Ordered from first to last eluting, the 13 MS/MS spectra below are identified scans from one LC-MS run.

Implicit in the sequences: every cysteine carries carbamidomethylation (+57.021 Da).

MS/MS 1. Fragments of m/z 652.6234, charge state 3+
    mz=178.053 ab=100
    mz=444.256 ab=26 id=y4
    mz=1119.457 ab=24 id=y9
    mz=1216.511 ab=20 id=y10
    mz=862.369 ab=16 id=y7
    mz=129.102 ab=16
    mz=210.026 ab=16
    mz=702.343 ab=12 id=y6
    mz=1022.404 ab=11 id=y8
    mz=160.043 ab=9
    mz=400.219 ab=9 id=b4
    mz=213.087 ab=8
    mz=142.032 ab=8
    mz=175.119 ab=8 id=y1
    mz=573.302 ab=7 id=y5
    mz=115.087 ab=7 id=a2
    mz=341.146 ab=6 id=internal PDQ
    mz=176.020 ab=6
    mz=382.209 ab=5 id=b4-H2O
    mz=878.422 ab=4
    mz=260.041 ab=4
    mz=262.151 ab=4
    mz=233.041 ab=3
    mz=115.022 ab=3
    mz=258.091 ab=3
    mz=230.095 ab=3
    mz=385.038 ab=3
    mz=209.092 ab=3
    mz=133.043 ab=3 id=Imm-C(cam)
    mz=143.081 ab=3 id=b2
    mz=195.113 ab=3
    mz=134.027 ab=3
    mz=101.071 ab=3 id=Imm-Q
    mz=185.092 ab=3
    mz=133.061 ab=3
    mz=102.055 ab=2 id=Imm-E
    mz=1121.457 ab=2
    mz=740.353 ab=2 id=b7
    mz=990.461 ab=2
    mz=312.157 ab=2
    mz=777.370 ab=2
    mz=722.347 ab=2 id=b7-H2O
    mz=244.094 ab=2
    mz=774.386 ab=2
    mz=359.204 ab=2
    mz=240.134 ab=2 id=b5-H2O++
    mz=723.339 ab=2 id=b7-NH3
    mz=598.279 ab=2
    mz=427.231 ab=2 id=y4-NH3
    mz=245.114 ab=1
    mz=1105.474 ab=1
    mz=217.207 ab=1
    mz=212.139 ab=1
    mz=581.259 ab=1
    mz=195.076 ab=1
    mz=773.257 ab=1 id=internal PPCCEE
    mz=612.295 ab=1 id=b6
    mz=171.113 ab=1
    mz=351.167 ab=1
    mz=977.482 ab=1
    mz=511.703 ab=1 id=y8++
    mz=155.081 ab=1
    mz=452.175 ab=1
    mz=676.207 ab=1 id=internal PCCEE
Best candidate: AAKEPDQPPCCEEPTAR
Estimated probability: 99%
Monoisotopic mass: 1954.8513 Da | Intensity explained: 43% | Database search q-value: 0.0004 | Observed mass: 1954.848 Da | Order not fixed by the main ion series: K3-E4, P5-D6, P14-A16

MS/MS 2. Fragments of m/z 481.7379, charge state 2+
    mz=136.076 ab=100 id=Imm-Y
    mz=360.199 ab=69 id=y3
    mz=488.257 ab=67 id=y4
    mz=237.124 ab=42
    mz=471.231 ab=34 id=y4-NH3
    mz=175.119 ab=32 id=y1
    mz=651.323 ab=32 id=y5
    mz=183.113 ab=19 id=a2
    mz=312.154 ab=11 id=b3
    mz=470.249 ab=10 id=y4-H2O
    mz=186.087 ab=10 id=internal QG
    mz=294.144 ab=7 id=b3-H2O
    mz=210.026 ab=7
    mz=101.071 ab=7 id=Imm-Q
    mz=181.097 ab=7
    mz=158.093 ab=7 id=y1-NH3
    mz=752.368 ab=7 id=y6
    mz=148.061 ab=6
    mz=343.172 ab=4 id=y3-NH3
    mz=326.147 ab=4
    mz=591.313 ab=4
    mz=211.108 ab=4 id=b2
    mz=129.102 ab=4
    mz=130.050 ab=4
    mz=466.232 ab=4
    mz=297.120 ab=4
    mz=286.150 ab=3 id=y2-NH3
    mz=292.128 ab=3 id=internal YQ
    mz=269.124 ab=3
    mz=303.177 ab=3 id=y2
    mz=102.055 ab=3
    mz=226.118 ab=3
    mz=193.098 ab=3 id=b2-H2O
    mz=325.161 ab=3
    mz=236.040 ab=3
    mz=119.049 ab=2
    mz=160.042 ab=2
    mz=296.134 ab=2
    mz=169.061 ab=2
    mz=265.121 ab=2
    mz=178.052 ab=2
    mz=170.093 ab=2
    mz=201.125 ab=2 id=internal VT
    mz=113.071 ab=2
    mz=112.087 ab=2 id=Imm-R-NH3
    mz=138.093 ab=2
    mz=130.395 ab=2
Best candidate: [Gln->pyro-Glu]-QVTYQGQR
Estimated probability: 99%
Monoisotopic mass: 961.4617 Da | Intensity explained: 79% | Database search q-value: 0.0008 | Observed mass: 961.461 Da | Order not fixed by the main ion series: Q1-V2

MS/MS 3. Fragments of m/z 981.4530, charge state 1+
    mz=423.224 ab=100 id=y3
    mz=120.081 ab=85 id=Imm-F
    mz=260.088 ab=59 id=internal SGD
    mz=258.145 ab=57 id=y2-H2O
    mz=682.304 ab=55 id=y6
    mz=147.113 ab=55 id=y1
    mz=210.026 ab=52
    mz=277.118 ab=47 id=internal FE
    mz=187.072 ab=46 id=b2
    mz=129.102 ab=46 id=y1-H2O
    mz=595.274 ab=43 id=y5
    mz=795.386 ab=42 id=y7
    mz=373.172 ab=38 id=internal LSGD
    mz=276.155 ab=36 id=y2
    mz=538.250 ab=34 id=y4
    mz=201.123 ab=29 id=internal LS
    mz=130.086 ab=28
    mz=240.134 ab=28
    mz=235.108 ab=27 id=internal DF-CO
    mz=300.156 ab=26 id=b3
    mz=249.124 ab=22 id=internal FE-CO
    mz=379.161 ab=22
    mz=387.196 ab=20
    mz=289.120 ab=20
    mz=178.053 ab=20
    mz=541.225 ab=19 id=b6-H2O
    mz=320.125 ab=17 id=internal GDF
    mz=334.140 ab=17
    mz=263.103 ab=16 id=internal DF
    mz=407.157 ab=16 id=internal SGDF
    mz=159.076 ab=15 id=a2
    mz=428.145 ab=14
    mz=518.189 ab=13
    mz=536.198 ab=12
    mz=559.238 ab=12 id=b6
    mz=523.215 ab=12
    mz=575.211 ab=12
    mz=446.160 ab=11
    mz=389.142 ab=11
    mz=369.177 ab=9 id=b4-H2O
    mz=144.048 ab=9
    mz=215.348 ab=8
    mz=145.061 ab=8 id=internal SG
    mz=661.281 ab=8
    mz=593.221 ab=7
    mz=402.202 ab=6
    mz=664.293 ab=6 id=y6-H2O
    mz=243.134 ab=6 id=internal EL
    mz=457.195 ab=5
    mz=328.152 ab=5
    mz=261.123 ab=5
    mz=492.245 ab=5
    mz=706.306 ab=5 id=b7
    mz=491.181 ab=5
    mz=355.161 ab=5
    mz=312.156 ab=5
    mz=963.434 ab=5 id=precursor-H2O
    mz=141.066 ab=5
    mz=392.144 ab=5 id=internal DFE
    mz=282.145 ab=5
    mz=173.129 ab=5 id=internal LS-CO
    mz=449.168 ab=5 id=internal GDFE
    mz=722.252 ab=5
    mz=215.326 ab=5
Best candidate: GELSGDFEK
Estimated probability: 99%
Monoisotopic mass: 980.4451 Da | Intensity explained: 72% | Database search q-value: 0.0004 | Observed mass: 980.446 Da | Order not fixed by the main ion series: G1-E2

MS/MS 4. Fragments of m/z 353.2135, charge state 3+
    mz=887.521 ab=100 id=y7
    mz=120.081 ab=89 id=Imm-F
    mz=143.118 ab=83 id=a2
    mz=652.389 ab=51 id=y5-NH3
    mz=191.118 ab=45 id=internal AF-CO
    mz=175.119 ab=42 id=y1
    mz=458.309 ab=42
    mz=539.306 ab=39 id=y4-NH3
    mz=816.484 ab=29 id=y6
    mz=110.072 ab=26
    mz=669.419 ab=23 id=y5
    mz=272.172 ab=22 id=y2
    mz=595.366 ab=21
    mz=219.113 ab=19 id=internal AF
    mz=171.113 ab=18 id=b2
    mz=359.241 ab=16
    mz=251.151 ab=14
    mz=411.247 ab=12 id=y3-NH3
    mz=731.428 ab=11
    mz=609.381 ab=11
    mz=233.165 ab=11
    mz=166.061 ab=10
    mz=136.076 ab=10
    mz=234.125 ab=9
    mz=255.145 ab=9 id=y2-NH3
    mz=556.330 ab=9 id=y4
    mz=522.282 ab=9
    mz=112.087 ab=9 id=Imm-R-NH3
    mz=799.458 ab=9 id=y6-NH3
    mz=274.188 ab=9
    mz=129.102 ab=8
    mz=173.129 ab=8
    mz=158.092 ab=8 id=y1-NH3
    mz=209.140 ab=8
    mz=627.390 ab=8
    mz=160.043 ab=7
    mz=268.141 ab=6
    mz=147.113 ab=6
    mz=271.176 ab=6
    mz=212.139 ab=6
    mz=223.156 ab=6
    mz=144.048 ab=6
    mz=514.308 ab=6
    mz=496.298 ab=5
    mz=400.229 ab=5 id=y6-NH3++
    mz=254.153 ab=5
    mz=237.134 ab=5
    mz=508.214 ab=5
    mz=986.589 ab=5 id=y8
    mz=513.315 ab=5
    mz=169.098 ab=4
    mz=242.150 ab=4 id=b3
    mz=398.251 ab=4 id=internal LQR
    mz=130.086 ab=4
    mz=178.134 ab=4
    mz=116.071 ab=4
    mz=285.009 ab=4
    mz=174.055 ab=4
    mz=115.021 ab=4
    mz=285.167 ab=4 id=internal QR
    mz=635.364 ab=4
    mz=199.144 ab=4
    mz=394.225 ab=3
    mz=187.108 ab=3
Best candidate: AVAFLQRPR
Estimated probability: 99%
Monoisotopic mass: 1056.6192 Da | Intensity explained: 65% | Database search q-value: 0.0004 | Observed mass: 1056.619 Da | Order not fixed by the main ion series: Q6-R7

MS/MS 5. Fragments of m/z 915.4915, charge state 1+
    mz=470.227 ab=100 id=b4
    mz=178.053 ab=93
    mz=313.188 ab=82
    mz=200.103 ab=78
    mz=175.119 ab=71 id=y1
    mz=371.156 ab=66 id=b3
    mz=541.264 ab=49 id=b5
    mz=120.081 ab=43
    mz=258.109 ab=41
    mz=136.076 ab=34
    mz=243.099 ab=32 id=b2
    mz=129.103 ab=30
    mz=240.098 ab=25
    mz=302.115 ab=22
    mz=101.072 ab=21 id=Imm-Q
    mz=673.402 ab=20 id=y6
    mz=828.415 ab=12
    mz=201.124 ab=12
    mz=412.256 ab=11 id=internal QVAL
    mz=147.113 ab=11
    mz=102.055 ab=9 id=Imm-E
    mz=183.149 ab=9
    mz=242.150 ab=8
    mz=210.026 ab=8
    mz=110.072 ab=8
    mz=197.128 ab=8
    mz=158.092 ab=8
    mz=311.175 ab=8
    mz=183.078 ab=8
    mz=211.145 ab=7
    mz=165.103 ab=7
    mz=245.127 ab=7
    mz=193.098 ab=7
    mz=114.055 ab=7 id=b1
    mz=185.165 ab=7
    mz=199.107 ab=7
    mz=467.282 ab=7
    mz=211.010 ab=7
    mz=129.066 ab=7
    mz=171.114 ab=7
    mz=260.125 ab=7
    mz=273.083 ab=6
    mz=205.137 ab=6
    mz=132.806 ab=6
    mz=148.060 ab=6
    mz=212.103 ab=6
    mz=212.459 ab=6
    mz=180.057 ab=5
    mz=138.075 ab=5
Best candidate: [Acetyl]-AEQVALSR
Estimated probability: 99%
Monoisotopic mass: 914.4821 Da | Intensity explained: 37% | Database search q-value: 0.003 | Observed mass: 914.484 Da | Order not fixed by the main ion series: L6-S7

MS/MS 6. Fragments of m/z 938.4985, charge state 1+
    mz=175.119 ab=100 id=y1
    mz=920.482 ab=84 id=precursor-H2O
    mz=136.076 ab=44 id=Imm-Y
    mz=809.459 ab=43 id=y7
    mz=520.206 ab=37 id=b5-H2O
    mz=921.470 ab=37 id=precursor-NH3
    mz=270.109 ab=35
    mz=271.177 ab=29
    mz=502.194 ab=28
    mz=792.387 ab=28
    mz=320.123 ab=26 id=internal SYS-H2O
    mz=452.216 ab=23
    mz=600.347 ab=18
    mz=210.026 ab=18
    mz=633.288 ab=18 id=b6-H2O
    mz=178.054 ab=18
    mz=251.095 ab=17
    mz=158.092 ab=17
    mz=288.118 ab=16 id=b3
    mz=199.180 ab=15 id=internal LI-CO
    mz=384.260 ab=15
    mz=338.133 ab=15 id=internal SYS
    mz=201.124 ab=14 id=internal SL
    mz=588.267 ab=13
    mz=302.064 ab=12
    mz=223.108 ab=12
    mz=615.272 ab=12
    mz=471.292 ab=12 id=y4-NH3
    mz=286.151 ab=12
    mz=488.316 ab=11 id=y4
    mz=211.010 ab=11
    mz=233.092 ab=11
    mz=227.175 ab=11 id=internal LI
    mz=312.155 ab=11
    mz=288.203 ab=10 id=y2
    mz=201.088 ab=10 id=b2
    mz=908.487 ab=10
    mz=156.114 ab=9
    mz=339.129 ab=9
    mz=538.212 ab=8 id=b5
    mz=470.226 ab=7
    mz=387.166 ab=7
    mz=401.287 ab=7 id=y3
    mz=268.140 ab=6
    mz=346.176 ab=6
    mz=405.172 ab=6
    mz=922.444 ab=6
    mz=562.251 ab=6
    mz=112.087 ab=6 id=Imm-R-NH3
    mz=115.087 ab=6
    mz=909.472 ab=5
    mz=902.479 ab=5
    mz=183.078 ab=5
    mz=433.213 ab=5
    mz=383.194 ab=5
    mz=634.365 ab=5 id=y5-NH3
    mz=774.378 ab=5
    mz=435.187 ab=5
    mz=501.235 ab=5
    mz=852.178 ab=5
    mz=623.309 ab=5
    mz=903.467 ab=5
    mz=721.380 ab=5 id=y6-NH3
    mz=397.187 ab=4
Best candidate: EASYSLIR
Estimated probability: 99%
Monoisotopic mass: 937.4869 Da | Intensity explained: 53% | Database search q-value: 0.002 | Observed mass: 937.491 Da | Order not fixed by the main ion series: none

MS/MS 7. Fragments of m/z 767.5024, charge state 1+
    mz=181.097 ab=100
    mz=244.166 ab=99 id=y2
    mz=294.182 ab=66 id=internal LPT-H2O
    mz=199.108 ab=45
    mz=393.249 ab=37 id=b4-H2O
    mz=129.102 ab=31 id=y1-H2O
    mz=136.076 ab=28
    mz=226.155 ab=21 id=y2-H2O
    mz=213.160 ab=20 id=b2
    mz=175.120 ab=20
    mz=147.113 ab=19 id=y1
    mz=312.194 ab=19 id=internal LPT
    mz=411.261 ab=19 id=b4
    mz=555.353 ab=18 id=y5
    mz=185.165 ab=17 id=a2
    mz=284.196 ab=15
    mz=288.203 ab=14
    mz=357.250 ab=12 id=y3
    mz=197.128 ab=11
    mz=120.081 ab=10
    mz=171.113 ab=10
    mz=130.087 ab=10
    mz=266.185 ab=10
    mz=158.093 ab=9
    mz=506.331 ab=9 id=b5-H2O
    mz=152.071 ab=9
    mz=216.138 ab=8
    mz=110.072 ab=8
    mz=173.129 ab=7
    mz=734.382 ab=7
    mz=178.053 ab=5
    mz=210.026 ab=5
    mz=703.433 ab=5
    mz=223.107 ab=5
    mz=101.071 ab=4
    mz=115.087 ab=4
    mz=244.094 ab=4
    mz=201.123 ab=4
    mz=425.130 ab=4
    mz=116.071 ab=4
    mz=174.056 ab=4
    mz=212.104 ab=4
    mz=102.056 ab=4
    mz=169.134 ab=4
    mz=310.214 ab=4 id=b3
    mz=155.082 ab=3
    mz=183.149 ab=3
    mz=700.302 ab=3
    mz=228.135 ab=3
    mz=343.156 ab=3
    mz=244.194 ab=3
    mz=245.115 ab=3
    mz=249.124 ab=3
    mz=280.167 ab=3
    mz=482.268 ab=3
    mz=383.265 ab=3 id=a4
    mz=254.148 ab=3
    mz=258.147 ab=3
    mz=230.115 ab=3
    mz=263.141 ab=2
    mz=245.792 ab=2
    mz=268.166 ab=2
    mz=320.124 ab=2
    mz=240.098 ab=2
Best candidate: VLPTIPK
Estimated probability: 98%
Monoisotopic mass: 766.4953 Da | Intensity explained: 48% | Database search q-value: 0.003 | Observed mass: 766.495 Da | Order not fixed by the main ion series: V1-L2

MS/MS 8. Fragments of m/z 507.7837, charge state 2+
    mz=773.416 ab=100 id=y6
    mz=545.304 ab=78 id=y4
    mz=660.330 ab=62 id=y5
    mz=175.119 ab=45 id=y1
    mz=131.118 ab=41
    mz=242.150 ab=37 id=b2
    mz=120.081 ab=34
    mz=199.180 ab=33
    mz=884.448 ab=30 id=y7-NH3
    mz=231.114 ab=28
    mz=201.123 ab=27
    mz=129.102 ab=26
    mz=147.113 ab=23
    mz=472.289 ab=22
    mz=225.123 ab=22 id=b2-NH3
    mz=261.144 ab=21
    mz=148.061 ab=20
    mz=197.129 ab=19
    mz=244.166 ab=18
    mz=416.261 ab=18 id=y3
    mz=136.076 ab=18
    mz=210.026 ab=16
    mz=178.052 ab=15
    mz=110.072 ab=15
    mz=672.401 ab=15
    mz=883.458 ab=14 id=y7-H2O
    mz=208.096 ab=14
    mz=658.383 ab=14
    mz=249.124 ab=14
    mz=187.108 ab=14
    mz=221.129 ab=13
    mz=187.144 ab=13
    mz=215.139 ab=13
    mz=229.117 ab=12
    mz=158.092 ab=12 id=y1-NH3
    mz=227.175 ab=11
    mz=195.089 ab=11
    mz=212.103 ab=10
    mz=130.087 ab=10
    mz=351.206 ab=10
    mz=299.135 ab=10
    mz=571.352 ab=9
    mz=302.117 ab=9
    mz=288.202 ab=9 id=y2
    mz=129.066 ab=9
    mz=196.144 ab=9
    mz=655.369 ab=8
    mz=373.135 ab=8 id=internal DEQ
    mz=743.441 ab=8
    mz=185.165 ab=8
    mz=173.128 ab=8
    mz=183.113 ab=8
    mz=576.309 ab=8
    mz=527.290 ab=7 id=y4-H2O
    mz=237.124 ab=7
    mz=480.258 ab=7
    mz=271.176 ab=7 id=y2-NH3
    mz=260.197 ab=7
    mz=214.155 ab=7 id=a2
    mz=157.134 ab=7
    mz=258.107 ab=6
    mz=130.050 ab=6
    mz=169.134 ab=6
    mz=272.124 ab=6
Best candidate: LQIDEQLR
Estimated probability: 98%
Monoisotopic mass: 1013.5506 Da | Intensity explained: 40% | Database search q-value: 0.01 | Observed mass: 1013.553 Da | Order not fixed by the main ion series: L1-Q2

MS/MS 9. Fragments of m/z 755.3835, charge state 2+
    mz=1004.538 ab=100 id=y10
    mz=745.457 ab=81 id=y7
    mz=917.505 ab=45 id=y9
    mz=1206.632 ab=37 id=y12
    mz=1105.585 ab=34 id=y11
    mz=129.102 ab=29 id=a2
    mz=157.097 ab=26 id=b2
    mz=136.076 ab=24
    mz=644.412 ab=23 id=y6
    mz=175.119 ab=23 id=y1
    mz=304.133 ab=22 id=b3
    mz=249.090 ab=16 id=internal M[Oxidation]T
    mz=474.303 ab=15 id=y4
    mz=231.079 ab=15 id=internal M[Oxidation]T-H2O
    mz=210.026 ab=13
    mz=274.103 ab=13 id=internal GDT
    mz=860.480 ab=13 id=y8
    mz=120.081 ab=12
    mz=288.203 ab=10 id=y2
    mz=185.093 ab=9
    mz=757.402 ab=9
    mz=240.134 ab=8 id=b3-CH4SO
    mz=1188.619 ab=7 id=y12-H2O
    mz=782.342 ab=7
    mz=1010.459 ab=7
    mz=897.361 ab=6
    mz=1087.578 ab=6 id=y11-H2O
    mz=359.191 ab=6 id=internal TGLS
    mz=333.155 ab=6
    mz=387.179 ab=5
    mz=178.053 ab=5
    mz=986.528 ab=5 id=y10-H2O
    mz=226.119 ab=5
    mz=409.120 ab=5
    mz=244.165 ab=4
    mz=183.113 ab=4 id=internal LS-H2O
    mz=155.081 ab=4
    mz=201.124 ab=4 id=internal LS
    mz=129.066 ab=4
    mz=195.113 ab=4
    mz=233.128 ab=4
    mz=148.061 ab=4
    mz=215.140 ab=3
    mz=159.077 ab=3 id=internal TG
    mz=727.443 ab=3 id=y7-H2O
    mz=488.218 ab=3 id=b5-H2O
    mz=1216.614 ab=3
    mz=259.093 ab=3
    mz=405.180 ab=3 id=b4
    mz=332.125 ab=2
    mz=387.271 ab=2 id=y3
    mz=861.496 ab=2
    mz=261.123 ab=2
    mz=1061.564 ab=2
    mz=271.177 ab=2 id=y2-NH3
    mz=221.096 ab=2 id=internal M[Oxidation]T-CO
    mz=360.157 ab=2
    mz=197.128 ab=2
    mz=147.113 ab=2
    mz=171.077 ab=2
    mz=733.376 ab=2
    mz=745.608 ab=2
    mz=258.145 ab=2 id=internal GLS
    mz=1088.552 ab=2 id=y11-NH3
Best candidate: GVM[Oxidation]TTSGDTGLSVIR
Estimated probability: 99%
Monoisotopic mass: 1508.7505 Da | Intensity explained: 77% | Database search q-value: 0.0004 | Observed mass: 1508.752 Da | Order not fixed by the main ion series: G1-V2, G10-L11

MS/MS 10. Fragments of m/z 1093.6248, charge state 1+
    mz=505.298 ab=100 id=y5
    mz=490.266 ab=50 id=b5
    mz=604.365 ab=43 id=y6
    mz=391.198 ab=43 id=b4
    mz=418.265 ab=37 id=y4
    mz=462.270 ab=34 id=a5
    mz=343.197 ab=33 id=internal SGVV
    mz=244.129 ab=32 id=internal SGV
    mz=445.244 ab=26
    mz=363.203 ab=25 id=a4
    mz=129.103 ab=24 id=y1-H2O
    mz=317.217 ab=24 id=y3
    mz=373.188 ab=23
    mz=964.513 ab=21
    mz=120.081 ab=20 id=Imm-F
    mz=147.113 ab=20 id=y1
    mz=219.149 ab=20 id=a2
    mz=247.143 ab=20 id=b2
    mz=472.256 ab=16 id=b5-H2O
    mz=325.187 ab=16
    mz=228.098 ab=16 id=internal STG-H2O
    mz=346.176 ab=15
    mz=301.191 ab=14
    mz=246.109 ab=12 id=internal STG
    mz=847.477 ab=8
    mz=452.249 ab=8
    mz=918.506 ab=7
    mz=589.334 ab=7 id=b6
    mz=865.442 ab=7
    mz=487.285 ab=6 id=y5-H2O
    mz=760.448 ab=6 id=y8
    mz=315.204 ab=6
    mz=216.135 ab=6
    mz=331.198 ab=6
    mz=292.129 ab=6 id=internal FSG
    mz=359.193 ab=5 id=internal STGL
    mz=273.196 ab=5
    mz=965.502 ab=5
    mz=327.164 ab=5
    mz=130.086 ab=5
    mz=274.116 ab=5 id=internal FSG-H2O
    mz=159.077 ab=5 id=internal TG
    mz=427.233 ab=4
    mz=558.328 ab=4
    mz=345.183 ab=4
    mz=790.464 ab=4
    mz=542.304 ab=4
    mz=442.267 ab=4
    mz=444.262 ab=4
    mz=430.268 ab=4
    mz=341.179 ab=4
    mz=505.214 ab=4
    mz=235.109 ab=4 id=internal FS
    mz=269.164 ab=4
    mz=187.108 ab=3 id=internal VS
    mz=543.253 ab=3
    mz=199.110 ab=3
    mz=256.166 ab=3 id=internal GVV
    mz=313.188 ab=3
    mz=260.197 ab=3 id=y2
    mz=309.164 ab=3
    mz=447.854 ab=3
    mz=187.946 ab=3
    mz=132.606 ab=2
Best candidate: VFSGVVSTGLK
Estimated probability: 99%
Monoisotopic mass: 1092.6179 Da | Intensity explained: 72% | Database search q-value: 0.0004 | Observed mass: 1092.618 Da | Order not fixed by the main ion series: V1-F2

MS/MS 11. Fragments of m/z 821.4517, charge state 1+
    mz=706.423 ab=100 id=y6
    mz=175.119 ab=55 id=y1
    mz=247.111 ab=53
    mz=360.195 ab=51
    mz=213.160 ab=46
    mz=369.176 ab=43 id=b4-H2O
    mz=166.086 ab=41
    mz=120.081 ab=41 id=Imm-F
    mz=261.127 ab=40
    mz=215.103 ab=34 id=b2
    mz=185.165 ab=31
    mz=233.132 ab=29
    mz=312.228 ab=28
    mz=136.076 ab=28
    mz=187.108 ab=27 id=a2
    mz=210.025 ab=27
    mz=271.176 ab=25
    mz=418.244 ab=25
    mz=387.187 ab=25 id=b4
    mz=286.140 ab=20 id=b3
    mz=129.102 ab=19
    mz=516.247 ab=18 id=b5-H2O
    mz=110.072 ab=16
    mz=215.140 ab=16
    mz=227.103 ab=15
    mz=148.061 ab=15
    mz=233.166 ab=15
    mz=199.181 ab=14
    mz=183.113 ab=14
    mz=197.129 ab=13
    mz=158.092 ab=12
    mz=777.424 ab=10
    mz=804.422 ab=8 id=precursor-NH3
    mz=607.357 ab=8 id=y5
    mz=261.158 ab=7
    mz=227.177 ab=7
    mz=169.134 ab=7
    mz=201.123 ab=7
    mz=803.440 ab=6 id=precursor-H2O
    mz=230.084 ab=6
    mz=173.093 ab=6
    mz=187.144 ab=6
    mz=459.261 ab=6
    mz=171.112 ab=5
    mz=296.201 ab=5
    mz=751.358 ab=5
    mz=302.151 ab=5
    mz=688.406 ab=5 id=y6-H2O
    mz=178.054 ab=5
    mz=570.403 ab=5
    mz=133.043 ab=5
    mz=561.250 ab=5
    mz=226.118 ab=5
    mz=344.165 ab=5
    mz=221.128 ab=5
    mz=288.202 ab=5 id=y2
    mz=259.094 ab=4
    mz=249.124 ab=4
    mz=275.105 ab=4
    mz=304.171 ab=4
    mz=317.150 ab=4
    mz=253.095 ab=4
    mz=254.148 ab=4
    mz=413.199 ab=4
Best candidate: DVATFLR
Estimated probability: 99%
Monoisotopic mass: 820.4443 Da | Intensity explained: 35% | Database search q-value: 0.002 | Observed mass: 820.444 Da | Order not fixed by the main ion series: none

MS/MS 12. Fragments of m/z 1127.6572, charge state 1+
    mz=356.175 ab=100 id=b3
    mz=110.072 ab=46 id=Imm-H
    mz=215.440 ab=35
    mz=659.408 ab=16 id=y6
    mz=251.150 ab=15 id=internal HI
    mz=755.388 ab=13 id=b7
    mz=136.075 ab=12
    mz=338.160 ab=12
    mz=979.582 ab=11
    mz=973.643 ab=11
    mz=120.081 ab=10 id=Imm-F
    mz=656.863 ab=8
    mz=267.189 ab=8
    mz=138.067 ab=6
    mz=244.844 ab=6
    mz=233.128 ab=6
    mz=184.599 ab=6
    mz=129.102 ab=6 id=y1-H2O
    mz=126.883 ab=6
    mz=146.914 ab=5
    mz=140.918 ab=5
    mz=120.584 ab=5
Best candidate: AFHITQGLLK
Estimated probability: 90%
Monoisotopic mass: 1126.6499 Da | Intensity explained: 59% | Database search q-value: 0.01 | Observed mass: 1126.650 Da | Order not fixed by the main ion series: A1-H3, T5-G7, L8-K10

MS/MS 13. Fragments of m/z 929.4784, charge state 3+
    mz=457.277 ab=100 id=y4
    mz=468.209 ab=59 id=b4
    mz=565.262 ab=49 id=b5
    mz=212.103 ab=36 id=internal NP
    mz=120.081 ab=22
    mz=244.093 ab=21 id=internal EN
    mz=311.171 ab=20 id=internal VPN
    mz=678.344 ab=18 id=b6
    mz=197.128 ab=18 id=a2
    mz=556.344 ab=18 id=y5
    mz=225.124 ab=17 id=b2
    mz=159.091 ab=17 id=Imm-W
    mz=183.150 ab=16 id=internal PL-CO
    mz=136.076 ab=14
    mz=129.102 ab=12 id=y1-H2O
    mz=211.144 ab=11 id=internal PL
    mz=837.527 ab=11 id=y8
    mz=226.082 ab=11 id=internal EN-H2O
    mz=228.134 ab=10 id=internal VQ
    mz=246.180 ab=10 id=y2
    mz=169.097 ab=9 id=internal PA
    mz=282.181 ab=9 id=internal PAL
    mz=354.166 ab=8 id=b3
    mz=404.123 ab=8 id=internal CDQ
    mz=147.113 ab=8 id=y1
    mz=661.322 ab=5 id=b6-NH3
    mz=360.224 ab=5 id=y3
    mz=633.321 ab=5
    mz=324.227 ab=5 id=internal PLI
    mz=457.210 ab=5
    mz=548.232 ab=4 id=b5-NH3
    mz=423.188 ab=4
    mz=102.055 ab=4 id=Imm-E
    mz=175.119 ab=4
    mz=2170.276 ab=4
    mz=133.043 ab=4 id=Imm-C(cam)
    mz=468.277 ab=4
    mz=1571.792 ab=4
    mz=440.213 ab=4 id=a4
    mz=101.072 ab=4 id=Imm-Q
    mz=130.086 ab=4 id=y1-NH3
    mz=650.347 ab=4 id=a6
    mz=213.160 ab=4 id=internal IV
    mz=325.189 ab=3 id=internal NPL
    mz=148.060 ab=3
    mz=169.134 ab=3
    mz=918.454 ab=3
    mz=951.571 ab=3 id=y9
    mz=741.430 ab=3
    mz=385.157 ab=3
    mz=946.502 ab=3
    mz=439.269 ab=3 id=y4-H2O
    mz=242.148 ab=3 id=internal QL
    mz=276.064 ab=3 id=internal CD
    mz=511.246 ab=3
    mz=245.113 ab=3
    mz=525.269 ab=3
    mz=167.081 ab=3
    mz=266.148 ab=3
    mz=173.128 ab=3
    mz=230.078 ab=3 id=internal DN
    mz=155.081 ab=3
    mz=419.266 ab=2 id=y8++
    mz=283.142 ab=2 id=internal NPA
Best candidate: [Gln->pyro-Glu]-QLENPLIVQLCDQWDNPALVPNVK
Estimated probability: 99%
Monoisotopic mass: 2785.4109 Da | Intensity explained: 85% | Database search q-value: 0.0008 | Observed mass: 2785.413 Da | Order not fixed by the main ion series: Q1-L2, I7-D15, P17-L19

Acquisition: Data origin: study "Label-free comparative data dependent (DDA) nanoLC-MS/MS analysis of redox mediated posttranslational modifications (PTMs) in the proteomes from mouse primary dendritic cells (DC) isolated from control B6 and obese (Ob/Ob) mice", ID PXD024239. Source organism: Mus musculus. Splenic dendritic cells (Flt3-L expanded) lysed; reduced (TCEP), alkylated (iodoacetamide), digested with Lys-C, trypsin and Glu-C; C18 desalted. Easy nLC 1000, 120 min gradient, Q Exactive HF positive DDA top15 HCD; technical duplicates. The protein sample was treated with trypsin for digestion. These spectra were measured on Q Exactive HF.